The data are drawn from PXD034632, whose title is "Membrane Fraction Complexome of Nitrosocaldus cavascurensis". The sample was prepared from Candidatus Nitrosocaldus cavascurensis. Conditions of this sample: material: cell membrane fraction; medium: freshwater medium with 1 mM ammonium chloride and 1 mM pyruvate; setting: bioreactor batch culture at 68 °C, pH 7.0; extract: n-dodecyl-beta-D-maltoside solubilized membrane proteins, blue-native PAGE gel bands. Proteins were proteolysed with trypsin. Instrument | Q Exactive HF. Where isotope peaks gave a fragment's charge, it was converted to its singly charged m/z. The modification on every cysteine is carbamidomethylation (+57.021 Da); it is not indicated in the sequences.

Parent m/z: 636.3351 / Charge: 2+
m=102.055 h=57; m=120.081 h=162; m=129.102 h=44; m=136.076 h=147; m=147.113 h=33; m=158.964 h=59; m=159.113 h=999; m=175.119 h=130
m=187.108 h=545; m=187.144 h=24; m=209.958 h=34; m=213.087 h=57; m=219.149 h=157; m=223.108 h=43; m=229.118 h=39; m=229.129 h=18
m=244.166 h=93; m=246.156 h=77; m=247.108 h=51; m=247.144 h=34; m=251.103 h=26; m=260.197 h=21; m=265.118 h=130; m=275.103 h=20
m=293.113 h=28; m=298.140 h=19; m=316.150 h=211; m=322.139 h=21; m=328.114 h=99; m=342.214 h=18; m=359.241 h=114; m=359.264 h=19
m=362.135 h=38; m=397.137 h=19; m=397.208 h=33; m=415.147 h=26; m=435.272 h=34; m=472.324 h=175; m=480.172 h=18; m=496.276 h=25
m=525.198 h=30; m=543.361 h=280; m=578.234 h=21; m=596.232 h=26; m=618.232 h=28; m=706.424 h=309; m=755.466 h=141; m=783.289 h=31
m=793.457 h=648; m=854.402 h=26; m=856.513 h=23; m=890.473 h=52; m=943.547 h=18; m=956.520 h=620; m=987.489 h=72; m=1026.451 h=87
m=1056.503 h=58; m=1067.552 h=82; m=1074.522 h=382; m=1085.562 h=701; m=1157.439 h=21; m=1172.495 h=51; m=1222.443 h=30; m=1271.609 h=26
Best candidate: SVEYSYALLAR
Probability correct: 0.99
Mods: none
Theoretical neutral mass: 1270.6558 Da
Share of listed intensity explained: 71%
Cleavages seen: 9 of 10
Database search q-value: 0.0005
Protein: DUF373 family protein (NCAV_0927, A0A2K5AR73)
Taxon: Candidatus Nitrosocaldus
Residues the ladder does not order: S1-V2
Interpreted peaks: 102.055: immonium E, 136.076: immonium Y, 159.113: a(2), 175.119: y(1), 187.108: b(2), 223.108: internal YS-CO, 229.118: internal VE, 229.129: y(2)-NH3, 246.156: y(2), 251.103: internal YS, 265.118: internal EY-CO, 275.103: internal EY-H2O, 293.113: internal EY, 298.140: b(3)-H2O, 316.150: b(3), 322.139: internal SYA, 342.214: y(3)-NH3, 359.241: y(3), 472.324: y(4), 543.361: y(5), 706.424: y(6), 793.457: y(7), 956.520: y(8), 1067.552: y(9)-H2O, 1085.562: y(9)